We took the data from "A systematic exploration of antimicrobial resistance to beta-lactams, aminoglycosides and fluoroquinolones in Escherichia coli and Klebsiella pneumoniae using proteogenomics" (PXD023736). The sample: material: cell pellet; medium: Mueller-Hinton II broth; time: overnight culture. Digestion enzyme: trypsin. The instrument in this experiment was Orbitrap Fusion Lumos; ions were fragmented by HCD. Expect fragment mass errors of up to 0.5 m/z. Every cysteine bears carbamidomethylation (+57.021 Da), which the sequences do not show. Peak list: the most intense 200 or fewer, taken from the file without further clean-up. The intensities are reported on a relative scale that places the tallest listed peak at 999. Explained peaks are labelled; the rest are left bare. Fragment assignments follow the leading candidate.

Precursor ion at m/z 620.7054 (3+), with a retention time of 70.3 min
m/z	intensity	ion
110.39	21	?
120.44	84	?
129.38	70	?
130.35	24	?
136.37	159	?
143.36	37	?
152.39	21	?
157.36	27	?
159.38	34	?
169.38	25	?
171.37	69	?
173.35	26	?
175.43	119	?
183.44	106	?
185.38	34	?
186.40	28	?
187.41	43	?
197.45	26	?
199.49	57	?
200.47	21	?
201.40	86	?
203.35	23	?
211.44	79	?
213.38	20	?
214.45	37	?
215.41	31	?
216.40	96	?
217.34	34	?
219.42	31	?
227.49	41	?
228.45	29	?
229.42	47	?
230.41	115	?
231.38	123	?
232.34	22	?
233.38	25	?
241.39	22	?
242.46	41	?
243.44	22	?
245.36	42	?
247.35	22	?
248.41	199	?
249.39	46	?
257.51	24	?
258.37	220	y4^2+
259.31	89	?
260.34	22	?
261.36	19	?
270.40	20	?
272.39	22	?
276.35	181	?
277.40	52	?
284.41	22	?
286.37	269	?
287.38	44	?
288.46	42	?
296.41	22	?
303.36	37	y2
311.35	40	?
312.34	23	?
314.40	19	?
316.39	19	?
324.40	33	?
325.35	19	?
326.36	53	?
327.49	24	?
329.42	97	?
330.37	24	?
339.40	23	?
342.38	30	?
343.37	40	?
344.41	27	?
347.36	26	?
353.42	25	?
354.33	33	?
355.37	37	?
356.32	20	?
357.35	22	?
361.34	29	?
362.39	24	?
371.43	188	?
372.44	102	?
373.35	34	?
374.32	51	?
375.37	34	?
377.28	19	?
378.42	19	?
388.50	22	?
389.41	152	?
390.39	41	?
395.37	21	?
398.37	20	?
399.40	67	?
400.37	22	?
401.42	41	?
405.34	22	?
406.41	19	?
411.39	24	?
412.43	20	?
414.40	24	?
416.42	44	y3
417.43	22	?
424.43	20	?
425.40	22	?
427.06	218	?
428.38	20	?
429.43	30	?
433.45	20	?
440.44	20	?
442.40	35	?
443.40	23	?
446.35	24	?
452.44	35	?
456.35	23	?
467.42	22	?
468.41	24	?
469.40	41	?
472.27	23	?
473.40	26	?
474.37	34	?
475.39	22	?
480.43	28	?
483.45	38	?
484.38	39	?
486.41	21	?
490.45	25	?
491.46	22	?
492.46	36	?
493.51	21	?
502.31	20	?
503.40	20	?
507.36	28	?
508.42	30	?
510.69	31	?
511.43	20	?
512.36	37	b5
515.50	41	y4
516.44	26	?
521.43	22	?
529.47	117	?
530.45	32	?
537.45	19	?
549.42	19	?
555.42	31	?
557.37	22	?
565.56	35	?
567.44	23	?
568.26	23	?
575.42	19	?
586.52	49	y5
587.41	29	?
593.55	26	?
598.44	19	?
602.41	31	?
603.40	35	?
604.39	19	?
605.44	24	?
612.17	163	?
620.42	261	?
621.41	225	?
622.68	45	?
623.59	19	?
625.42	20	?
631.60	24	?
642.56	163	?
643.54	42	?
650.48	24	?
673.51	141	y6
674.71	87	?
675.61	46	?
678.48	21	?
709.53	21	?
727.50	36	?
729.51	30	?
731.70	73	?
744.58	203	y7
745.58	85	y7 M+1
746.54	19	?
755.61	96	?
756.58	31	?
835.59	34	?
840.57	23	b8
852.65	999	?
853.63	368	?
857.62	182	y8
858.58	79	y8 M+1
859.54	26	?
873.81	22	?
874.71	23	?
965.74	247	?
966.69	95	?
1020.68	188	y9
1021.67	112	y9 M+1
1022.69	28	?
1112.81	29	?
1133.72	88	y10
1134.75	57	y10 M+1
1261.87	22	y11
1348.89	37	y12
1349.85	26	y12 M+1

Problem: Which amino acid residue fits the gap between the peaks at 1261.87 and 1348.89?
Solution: The residue mass of serine (S) is 87.03, which matches the gap of 87.02.

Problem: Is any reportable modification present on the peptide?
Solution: The answer is no.

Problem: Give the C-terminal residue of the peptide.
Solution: Residue: arginine (R).

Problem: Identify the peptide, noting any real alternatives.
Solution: LGDILSQLYLASAVLKR - very strong

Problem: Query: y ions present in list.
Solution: y2, y3, y4, y5, y6, y7, y8, y9, y10, y11 and y12.

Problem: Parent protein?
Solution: Acyl-coenzyme A dehydrogenase (fadE, Q8X7R2), residues 611 to 627.